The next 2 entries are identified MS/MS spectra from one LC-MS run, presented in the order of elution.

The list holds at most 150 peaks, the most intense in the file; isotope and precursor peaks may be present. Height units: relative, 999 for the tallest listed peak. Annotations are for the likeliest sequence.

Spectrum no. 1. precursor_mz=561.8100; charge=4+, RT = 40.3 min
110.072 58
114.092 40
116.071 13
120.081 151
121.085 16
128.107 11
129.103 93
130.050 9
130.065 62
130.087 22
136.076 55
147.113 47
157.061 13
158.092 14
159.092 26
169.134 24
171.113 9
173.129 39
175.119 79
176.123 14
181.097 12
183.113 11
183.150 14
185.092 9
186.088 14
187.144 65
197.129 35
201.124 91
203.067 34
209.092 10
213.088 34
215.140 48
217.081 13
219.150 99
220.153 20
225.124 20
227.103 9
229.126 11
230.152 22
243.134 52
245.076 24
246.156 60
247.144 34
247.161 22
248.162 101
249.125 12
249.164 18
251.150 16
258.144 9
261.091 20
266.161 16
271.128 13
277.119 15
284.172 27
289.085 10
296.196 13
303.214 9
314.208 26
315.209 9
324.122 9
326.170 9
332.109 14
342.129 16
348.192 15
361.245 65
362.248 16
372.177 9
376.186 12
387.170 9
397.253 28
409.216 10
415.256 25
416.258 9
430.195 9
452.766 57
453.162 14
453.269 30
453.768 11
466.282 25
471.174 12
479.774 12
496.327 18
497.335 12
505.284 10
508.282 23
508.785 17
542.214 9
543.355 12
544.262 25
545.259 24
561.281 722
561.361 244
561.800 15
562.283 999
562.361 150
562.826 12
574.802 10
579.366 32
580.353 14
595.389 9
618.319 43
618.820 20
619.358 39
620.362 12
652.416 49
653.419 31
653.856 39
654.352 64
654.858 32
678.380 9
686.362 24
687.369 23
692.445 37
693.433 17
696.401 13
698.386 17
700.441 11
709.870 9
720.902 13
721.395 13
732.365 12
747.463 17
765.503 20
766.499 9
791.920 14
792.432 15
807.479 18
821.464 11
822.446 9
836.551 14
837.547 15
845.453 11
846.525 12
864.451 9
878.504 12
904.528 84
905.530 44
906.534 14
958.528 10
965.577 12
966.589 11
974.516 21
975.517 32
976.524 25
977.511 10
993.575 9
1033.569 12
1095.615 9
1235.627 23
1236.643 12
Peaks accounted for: 130.05 [a1] | 136.08 [immonium Y] | 158.09 [y1-17] | 175.12 [y1] | 176.12 [y1 isotope] | 243.13 [a2] | 271.13 [b2] | 296.20 [int. PVV] | 303.21 [y2] | 314.21 [int. VTI] | 315.21 [int. VTI isotope] | 324.12 [int. DEP-18] | 326.17 [int. PDI] | 332.11 [int. SDE] | 342.13 [int. DEP] | 372.18 [b3] | 452.77 [y7(2+)] | 453.27 [y7(2+) isotope] | 453.77 [y7(2+) 2nd isotope] | 466.28 [y3] | 508.28 [y8-18(2+)] | 508.79 [y8-18(2+) isotope] | 574.80 [y9(2+)] | 579.37 [y4] | 618.32 [y10(2+)] | 618.82 [y10(2+) isotope] | 678.38 [b6-18] | 692.45 [y5] | 696.40 [b6] | 807.48 [y6] | 864.45 [y15-17(2+)] | 878.50 [b8-18] | 904.53 [y7] | 905.53 [y7 isotope] | 906.53 [y7 2nd isotope] | 1033.57 [y8] | 1235.63 [y10]
ID: (+42.01)-DLTKPVVTISDEPDILYKR (prob. 85%)
Protein match: Small ribosomal subunit protein uS10m (MRPS10, P82664); Protein's organism: Homo sapiens

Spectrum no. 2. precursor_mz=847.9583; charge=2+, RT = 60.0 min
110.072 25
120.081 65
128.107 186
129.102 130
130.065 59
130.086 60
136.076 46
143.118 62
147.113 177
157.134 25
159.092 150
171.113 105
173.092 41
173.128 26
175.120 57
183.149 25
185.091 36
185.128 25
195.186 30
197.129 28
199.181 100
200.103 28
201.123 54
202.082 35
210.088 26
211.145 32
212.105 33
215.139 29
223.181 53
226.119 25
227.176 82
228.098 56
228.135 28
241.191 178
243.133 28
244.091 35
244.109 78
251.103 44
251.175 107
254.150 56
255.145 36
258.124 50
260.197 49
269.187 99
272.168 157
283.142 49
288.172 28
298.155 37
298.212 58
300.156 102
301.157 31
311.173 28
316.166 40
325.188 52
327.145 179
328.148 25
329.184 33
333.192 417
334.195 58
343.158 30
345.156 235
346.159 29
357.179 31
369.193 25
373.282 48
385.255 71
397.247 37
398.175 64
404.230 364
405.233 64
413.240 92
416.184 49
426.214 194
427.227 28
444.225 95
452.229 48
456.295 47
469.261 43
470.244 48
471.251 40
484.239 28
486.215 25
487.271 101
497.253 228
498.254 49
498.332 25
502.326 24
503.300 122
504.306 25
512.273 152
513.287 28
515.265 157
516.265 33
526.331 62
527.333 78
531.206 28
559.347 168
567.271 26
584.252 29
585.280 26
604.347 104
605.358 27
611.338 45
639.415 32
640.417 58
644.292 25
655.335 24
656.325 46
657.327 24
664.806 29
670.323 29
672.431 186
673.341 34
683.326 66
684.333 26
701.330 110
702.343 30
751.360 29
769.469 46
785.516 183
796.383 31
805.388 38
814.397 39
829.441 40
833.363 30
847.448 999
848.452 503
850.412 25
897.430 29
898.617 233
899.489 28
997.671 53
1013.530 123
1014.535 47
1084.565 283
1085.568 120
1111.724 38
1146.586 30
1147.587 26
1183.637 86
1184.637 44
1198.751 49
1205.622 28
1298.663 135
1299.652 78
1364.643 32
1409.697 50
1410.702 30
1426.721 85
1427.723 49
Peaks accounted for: 128.11 [a1] | 175.12 [y1] | 241.19 [a2] | 251.18 [b2-18] | 255.15 [y2-17] | 269.19 [b2] | 272.17 [y2] | 357.18 [int. LQD] | 385.26 [y3] | 397.25 [b3] | 456.30 [y4] | 512.27 [b4] | 527.33 [y5] | 611.34 [b5] | 640.42 [y6] | 769.47 [y7] | 1013.53 [y9] | 1014.54 [y9 isotope] | 1084.57 [y10] | 1085.57 [y10 isotope] | 1183.64 [y11] | 1184.64 [y11 isotope] | 1298.66 [y12] | 1409.70 [y13-17] | 1410.70 [y13-17 isotope] | 1426.72 [y13] | 1427.72 [y13 isotope]
ID: (+42.01)-ILQDVADEEIAALPR (prob. 85%)
Protein match: Small ribosomal subunit protein uS14m (MRPS14, O60783); Protein's organism: Homo sapiens

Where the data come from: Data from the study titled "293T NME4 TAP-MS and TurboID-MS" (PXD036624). The sample was taken from Homo sapiens. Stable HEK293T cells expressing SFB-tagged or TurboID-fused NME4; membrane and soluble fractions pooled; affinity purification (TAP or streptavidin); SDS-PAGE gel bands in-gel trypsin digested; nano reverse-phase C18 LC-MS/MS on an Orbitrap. Digestion was done with trypsin. Spectra were recorded on Q Exactive HF using HCD fragmentation.